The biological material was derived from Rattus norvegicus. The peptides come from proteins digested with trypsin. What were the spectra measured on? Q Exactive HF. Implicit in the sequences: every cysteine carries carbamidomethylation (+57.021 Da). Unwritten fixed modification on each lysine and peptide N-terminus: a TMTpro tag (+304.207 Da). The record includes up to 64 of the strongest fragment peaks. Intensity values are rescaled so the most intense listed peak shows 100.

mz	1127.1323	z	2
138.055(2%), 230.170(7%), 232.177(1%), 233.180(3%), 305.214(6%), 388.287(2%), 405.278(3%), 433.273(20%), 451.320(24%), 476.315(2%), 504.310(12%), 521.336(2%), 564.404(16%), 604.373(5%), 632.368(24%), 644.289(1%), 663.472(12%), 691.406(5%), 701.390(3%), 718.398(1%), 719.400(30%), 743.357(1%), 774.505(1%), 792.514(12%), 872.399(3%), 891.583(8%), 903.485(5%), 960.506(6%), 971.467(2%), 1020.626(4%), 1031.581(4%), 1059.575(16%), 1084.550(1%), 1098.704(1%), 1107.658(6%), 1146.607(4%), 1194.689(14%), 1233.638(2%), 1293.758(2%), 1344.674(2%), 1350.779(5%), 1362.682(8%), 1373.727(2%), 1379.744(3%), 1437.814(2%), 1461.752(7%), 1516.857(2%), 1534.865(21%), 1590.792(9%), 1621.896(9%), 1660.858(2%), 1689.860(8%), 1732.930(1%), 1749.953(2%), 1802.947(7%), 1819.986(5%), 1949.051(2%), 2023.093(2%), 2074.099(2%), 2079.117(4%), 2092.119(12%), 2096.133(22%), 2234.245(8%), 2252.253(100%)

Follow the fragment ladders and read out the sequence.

Since the precursor at m/z 1127.1323 has charge 2+, its neutral mass is 2252.250 Da.

Here is the y series, read from the C-terminus and starting from water plus a proton (19.018):
y1 451.320: +432.302 = K(+304.21)
y2 564.404: +113.084 = L/I
y3 663.472: +99.068 = V
y4 792.514: +129.042 = E
y5 891.583: +99.069 = V
y6 1020.626: +129.043 = E
y7 1107.658: +87.032 = S
y8 1194.689: +87.031 = S
y9 1293.758: +99.069 = V
y10 1350.779: +57.021 = G
y11 1437.814: +87.035 = S
y12 1534.865: +97.051 = P
y13 1621.896: +87.031 = S
y14 1749.953: +128.057 = Q
From the last y ion up to MH+: 503.30 = tentatively A + Q, after taking off the terminal +304.21, order unknown

b fragments, read from the N-terminus, starting with one proton (1.007):
b1 433.273: +432.266 = Q with the terminal +304.21
b2 504.310: +71.037 = A
b3 632.368: +128.058 = Q
b4 719.400: +87.032 = S
b6 903.485: +184.085 = tentatively P + S, order unknown
b7 960.506: +57.021 = G
b8 1059.575: +99.069 = V
b9 1146.607: +87.032 = S
b10 1233.638: +87.031 = S
b11 1362.682: +129.044 = E
b12 1461.752: +99.070 = V
b13 1590.792: +129.040 = E
b14 1689.860: +99.068 = V
b15 1802.947: +113.087 = L/I
MH+ - H2O - last b ion: 432.30 = K(+304.21)

It matches QAQSPSGVSSEVEVLK, which is 2252.251 Da by calculation. Caveat: nothing in these steps tells L from I.

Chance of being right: 0.99
What each peak is: 451.32 [y1 +K], 564.40 [y2 +L], 663.47 [y3 +V], 792.51 [y4 +E], 891.58 [y5 +V], 1020.63 [y6 +E], 1107.66 [y7 +S], 1194.69 [y8 +S], 1293.76 [y9 +V], 1350.78 [y10 +G], 1437.81 [y11 +S], 1534.87 [y12 +P], 1621.90 [y13 +S], 1749.95 [y14 +Q], 433.27 [b1 +Q], 504.31 [b2 +A], 632.37 [b3 +Q], 719.40 [b4 +S], 903.49 [b6 +PS], 960.51 [b7 +G], 1059.58 [b8 +V], 1146.61 [b9 +S], 1233.64 [b10 +S], 1362.68 [b11 +E], 1461.75 [b12 +V], 1590.79 [b13 +E], 1689.86 [b14 +V], 1802.95 [b15 +L], 774.51 [y4-18], 1516.86 [y12-18], 1732.93 [y14-17], 701.39 [b4-18], 1344.67 [b11-18], 405.28 [a1], 476.32 [a2], 604.37 [a3], 691.41 [a4], 1031.58 [a8], 305.21 [whole tag]